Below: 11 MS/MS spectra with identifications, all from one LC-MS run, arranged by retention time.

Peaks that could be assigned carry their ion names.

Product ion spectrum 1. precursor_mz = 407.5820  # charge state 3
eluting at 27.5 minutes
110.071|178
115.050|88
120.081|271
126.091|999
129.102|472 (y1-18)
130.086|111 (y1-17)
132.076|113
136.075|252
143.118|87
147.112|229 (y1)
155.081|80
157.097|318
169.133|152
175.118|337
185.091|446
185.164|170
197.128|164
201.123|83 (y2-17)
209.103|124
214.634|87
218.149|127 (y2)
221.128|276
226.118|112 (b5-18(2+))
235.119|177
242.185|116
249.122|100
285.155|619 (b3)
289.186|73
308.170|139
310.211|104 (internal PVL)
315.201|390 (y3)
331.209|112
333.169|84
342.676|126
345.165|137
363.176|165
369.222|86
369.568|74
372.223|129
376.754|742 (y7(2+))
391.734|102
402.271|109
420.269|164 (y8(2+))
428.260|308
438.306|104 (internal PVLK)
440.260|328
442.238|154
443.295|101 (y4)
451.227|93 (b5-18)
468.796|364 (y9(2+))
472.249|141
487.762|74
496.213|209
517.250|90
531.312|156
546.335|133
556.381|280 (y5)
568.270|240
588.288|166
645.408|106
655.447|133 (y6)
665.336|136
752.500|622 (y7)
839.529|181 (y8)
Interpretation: (+42.01)-GGKPSPVLKPAK [99%]
Modified residues: acetylation on the N-terminus; Elemental formula: C56H97N15O15; Calculated monoisotopic mass: 1219.7289 Da; Error: -3.8 ppm; Protein: Zinc finger protein 324B (ZNF324B, Q6AW86)

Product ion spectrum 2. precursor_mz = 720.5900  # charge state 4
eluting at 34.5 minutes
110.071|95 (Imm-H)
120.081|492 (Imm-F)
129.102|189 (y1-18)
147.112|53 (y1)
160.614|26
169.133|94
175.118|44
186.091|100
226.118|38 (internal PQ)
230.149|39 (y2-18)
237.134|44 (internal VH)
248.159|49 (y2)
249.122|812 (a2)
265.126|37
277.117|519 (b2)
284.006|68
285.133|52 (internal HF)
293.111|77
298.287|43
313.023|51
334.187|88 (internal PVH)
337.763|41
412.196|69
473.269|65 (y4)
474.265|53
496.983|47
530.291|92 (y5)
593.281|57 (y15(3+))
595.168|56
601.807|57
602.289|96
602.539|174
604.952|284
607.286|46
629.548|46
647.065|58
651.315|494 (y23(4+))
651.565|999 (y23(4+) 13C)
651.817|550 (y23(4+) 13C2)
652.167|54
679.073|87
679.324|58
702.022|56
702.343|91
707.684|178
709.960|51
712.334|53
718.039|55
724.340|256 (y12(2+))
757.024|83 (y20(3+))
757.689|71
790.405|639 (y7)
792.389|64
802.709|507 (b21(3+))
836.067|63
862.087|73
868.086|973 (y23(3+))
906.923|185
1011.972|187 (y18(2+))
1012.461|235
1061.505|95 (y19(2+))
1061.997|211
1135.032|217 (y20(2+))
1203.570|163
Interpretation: FEPVHFVASSSKDERQEDPYGPQTK via the M+1 peak [85%]; else FEPVHFVASSSKDERQ(+0.98)EDPYGPQTK [5%]
The 1 Da shift has two readings: isotope or deamidation.
Modified residues: none; Elemental formula: C127H188N34O43; Calculated monoisotopic mass: 2877.3570 Da; Protein: NF-kappa-B-repressing factor (NKRF, O15226)

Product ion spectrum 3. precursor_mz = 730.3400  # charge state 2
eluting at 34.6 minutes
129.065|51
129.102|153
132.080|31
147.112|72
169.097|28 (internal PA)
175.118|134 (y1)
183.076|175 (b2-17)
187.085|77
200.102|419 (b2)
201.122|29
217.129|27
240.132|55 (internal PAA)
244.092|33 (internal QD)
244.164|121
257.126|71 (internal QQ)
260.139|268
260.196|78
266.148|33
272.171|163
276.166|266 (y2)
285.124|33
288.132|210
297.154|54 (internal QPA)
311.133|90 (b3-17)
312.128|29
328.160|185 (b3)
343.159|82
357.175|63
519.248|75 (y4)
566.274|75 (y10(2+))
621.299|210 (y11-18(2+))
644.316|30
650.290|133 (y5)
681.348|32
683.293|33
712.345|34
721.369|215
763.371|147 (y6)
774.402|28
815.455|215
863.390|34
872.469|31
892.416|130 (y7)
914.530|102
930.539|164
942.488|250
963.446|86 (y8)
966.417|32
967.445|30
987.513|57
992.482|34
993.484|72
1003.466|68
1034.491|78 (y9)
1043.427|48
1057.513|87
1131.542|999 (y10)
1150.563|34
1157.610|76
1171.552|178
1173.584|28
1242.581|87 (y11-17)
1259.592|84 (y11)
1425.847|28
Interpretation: AQQPAAELMQDTR via the M+1 peak [90%]
Modified residues: none; Elemental formula: C59H99N19O22S; Calculated monoisotopic mass: 1457.6933 Da; Protein: Tripartite motif-containing protein 26 (TRIM26, Q12899)

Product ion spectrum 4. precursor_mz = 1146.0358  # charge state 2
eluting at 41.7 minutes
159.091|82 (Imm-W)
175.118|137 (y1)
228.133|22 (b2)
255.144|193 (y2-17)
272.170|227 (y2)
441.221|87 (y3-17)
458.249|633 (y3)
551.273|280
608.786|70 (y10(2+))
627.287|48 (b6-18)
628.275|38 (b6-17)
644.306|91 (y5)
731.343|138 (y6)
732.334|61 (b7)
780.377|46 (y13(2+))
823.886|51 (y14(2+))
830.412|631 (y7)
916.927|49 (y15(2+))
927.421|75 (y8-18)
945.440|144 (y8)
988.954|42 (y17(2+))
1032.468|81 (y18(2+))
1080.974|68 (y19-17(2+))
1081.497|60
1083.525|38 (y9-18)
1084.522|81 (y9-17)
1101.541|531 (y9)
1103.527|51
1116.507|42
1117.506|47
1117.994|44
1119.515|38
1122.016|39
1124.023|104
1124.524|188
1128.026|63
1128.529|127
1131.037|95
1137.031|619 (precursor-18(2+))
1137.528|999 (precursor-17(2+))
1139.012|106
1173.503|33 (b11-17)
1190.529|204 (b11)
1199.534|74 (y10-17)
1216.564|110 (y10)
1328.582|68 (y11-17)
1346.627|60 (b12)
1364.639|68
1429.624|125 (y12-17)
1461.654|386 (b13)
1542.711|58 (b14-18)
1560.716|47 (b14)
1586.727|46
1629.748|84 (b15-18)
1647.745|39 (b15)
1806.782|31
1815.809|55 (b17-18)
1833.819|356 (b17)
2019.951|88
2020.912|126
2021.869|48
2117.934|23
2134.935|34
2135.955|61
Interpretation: LNSGSWSLTEDRDVSGEWPR [99%]
Modified residues: none; Elemental formula: C98H147N29O35; Calculated monoisotopic mass: 2290.0614 Da; Error: -1.9 ppm; Protein: Zinc finger protein 324B (ZNF324B, Q6AW86)

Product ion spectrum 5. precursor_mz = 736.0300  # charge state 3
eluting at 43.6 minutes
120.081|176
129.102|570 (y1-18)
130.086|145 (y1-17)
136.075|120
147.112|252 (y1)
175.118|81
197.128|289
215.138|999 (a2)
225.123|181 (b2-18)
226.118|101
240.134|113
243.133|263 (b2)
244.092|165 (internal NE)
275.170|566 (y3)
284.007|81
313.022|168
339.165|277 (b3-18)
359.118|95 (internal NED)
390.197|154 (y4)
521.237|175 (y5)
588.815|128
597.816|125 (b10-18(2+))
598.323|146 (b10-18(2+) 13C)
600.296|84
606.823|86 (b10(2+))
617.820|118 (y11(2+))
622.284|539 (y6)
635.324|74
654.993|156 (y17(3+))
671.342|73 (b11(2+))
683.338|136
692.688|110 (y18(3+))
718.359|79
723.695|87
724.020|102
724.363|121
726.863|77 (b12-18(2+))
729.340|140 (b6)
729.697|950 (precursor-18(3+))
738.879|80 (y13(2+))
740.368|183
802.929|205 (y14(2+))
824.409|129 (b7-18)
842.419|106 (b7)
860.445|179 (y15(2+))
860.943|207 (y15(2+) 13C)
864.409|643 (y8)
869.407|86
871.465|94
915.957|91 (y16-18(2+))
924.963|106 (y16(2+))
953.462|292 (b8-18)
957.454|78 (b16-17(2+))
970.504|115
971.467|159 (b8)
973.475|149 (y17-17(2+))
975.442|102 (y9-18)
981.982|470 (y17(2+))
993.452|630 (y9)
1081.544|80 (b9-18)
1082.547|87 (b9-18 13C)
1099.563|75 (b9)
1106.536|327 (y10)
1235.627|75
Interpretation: ELNEDKLEKLEELTMDGAK via the M+1 peak [90%]
Modified residues: none; Elemental formula: C93H157N23O36S; Calculated monoisotopic mass: 2204.0882 Da; Protein: Nucleolar protein 56 (NOP56, O00567)

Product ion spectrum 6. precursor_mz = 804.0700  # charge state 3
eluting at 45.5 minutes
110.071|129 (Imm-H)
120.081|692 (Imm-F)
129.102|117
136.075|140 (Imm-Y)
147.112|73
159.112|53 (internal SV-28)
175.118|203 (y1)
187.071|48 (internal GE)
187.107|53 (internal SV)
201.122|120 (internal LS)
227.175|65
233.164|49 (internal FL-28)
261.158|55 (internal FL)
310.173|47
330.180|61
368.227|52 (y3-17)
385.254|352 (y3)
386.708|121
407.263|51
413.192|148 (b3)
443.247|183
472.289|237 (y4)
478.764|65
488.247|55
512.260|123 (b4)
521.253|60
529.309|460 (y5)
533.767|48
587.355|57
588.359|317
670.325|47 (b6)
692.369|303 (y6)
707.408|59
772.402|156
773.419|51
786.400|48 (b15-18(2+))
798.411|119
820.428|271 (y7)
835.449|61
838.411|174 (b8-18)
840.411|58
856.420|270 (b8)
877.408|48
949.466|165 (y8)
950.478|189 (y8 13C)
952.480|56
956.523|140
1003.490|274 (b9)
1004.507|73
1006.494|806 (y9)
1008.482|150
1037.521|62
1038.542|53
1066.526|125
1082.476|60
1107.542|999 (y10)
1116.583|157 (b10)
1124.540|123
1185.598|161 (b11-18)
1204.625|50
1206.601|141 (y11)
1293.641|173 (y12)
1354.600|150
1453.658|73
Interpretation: FQHVGTSVFLSVTGEQYGSPIR via the M+1 peak [90%]
Modified residues: none; Elemental formula: C109H165N29O33; Calculated monoisotopic mass: 2408.2125 Da; Protein: Stromal cell-derived factor 2-like protein 1 (SDF2L1, Q9HCN8)

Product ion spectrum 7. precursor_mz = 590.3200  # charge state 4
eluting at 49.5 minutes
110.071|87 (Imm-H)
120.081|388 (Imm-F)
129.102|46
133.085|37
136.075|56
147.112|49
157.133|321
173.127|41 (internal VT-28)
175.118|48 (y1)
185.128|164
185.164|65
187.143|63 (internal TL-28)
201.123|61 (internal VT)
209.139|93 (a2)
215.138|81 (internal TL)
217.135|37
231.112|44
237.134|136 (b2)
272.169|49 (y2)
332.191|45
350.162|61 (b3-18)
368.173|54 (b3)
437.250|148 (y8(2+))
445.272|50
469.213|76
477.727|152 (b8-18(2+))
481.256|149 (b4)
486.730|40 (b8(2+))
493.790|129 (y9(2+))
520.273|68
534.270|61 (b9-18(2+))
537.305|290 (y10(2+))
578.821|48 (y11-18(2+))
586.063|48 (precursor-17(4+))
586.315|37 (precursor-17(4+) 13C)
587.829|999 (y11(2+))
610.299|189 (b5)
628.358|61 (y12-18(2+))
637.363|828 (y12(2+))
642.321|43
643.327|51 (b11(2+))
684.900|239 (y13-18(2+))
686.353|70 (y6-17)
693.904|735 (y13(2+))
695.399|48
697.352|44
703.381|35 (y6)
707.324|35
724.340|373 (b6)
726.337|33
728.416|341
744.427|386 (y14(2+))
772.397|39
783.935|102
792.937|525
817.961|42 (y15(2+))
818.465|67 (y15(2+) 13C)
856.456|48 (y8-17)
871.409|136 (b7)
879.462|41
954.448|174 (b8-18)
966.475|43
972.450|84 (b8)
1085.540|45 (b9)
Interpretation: HVMLENFTLVTSLGLSTSRPR [99%]
Modified residues: none; Elemental formula: C103H172N30O31S; Calculated monoisotopic mass: 2357.2525 Da; Error: -0.7 ppm; Protein: Zinc finger protein 324B (ZNF324B, Q6AW86)

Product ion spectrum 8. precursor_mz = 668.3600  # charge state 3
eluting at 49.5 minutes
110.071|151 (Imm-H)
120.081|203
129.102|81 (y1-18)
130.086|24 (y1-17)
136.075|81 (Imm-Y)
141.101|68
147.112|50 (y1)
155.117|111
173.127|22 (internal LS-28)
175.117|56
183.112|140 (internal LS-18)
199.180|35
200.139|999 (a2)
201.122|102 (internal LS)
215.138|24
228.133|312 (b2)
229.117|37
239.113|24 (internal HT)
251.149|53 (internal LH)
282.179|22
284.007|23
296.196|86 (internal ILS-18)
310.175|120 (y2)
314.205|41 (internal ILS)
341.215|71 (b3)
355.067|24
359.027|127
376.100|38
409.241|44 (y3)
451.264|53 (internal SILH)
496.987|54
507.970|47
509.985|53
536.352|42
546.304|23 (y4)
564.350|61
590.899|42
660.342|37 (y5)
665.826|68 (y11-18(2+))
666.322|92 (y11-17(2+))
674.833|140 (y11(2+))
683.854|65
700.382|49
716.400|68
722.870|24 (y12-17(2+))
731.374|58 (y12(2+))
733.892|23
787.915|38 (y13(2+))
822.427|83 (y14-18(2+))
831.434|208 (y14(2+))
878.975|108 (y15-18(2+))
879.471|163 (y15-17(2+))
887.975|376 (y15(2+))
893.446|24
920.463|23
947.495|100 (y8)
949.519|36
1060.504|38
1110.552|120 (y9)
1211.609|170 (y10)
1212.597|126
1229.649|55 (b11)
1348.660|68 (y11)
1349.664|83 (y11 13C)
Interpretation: NILSILHTYSSLNHVYK via the M+1 peak [90%]
Modified residues: none; Elemental formula: C92H144N24O26; Calculated monoisotopic mass: 2001.0684 Da; Protein: FAST kinase domain-containing protein 2, mitochondrial (FASTKD2, Q9NYY8)

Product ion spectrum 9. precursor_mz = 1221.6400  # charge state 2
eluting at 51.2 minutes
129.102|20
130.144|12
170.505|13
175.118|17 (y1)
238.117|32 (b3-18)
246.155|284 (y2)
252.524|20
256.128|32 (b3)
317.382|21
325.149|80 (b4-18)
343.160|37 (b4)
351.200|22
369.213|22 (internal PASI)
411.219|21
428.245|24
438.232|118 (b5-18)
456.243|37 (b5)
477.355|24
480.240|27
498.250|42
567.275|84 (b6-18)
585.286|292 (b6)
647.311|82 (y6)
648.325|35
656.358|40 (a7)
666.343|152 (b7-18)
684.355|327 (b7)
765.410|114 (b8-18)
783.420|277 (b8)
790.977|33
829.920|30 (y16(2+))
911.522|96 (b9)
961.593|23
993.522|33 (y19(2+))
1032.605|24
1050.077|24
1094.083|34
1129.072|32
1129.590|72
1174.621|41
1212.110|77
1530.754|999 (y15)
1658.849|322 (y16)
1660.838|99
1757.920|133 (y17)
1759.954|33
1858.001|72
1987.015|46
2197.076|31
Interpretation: SPASIEVVKPMEAASAILSQADAR via the M+1 peak [90%]
Modified residues: none; Elemental formula: C104H177N29O36S; Calculated monoisotopic mass: 2440.2632 Da; Protein: Guanine nucleotide-binding protein-like 3 (GNL3, Q9BVP2)

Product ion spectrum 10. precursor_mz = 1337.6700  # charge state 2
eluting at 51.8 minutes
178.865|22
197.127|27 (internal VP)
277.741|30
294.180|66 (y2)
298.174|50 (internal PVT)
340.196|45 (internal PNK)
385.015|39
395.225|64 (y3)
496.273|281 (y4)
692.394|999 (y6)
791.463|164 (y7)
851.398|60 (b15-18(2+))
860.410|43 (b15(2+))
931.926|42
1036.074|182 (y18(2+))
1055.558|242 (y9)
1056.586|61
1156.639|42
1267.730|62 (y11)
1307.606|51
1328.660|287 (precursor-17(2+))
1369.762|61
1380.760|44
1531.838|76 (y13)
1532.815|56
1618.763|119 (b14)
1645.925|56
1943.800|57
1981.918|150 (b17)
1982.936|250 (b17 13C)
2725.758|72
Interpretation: NEDEDSPNKLYTLVTYVPVTTFK via the M+1 peak [90%]
Modified residues: none; Elemental formula: C121H185N27O41; Calculated monoisotopic mass: 2672.3221 Da; Protein: Large ribosomal subunit protein eL31 (RPL31, P62899)

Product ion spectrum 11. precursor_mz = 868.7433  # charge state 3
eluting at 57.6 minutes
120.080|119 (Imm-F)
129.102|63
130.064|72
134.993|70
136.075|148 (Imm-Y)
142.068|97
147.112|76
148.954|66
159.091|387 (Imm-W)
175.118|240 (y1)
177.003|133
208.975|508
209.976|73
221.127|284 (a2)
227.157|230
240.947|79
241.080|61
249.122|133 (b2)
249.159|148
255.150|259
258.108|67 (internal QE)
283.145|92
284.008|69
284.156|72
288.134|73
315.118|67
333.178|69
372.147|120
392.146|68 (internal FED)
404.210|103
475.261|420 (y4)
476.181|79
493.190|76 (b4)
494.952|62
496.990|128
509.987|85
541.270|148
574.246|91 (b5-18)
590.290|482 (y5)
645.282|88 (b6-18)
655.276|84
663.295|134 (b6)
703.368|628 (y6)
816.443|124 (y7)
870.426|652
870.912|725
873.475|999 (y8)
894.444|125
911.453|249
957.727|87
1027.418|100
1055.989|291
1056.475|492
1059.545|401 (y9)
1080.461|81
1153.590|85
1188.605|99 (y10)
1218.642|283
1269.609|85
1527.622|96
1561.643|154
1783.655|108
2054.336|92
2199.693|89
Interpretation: TFEDVAVYFSQEEWGLLDTAQR [99%]
Modified residues: none; Elemental formula: C118H170N28O39; Calculated monoisotopic mass: 2603.2180 Da; Error: -3.8 ppm; Protein: Zinc finger protein 324B (ZNF324B, Q6AW86)

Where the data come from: Sampled organism(s): Homo sapiens. Digestion was done with trypsin. How were the ions fragmented? By HCD.